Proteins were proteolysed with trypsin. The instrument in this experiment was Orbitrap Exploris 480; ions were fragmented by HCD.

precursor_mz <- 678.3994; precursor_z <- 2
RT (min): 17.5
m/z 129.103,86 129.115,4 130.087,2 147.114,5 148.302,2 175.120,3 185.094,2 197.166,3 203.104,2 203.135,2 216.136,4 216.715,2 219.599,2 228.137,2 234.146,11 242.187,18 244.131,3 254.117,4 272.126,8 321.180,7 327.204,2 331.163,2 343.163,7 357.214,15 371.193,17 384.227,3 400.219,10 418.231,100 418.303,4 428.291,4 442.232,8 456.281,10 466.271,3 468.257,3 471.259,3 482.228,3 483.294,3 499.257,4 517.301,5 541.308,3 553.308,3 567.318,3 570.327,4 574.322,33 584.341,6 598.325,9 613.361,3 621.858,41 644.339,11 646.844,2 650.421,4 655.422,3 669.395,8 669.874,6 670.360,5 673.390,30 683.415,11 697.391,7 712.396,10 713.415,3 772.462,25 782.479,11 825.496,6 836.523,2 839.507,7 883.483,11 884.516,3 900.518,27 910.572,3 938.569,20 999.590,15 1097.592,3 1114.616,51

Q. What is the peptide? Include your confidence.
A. IKDVQVVGVPSSK (confidence 0.99)

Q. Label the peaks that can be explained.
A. y1-18 129.103, y1-17 130.087, y1 147.114, int(PS) 185.094, y2-18 216.136, int(VQ) 228.137, y2 234.146, b2 242.187, int(KD) 244.131, int(PSS-18) 254.117, int(PSS) 272.126, y3 321.180, int(VQV) 327.204, int(DVQ) 343.163, b3 357.214, int(VPSS) 371.193, int(QVVG) 384.227, y4-18 400.219, y4 418.231, a4 428.291, int(DVQV) 442.232, b4 456.281, int(KDVQ) 471.259, y5 517.301, b5-17 567.318, y6 574.322, b5 584.341, y12(2+) 621.858, p-18(2+) 669.395, y7 673.390, b6 683.415, y8 772.462, b7 782.479, b8 839.507, y9-17 883.483, y9 900.518, a9 910.572, b9 938.569, y10 999.590, y11-17 1097.592, y11 1114.616

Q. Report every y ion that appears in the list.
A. y1, y2, y3, y4, y5, y6, y7, y8, y9, y10, y11 and y12.